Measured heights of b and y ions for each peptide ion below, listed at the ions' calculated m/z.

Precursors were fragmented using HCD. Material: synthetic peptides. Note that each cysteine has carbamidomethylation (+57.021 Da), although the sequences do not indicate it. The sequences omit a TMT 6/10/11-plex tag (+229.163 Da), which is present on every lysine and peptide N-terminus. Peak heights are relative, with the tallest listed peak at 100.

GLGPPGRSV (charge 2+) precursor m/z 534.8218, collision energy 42
457.2972 100 [b3]
287.1917 26 [b1]
400.2757 21 [b2]
432.7663 21 [b7++]
669.3679 12 [y7]
205.1183 11 [y2]
612.3464 9 [y6]
554.3500 8 [b4]
708.4242 8 [b6]
476.2823 6 [b8++]
118.0863 4 [y1]
515.2936 4 [y5]
782.4519 4 [y8]
361.2194 2 [y3]
418.2408 2 [y4]

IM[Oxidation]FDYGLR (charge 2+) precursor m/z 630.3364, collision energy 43
508.2878 100 [y4]
175.1190 73 [y1]
343.2543 42 [b1]
345.2245 10 [y3]
490.2897 7 [b2]
288.2030 6 [y2]
752.3850 5 [b4]
623.3148 4 [y5]
770.3832 4 [y6]

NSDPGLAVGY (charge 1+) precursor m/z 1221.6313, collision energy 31
546.2721 100 [b3]
884.4675 36 [b7]
813.4304 27 [b6]
983.5359 20 [b8]
700.3463 13 [b5]
344.2131 7 [b1]
676.3665 7 [y7]
1040.5574 6 [b9]
431.2452 5 [b2]
643.3249 2 [b4]

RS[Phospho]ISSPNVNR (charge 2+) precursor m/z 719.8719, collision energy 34
386.2713 100 [b1]
175.1190 99 [y1]
599.3260 57 [y5]
886.4741 50 [y8]
773.3900 45 [y7]
686.3580 27 [y6]
289.1619 15 [y2]
388.2303 12 [y3]
1264.6249 10 [b9]
526.2604 9 [b7++]
575.7946 7 [b8++]
1053.4724 7 [y9]
937.4706 6 [b6]

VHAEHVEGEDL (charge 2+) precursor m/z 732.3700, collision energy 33
402.2217 100 [b5++]
666.8227 62 [b10++]
516.2772 60 [b7++]
666.3773 37 [b4]
451.7559 36 [b6++]
609.3093 32 [b9++]
803.4362 29 [b5]
544.7880 23 [b8++]
902.5046 14 [b6]
537.3347 11 [b3]
466.2975 10 [b2]
247.1288 9 [y2]
329.2386 8 [b1]
562.2355 5 [y5]
798.3629 5 [y7]
661.3039 3 [y6]
1031.5471 3 [b7]
1135.5015 2 [y10]
1217.6112 2 [b9]
132.1019 1 [y1]
376.1714 1 [y3]
433.1929 1 [y4]

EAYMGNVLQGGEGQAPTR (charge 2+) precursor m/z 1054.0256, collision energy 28
359.2128 100 [b1]
593.3132 100 [b3]
629.3365 100 [y6]
724.3537 100 [b4]
430.2499 50 [b2]
872.4221 50 [y9]
895.4181 50 [b6]
994.4865 50 [b7]
1000.4807 50 [y10]
1113.5647 50 [y11]
1383.6975 50 [y14]

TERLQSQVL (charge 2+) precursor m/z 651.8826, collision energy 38
536.8011 100 [b7++]
586.3353 44 [b8++]
1072.5948 15 [b7]
231.1703 12 [y2]
429.2558 12 [b5++]
472.7718 10 [b6++]
843.5047 8 [y7]
132.1019 7 [y1]
460.2605 7 [b2]
972.5472 6 [y8]
331.2179 5 [b1]
574.3195 5 [y5]
857.5042 5 [b5]
729.4457 4 [b4]
944.5363 4 [b6]
365.2265 3 [b4++]
616.3616 3 [b3]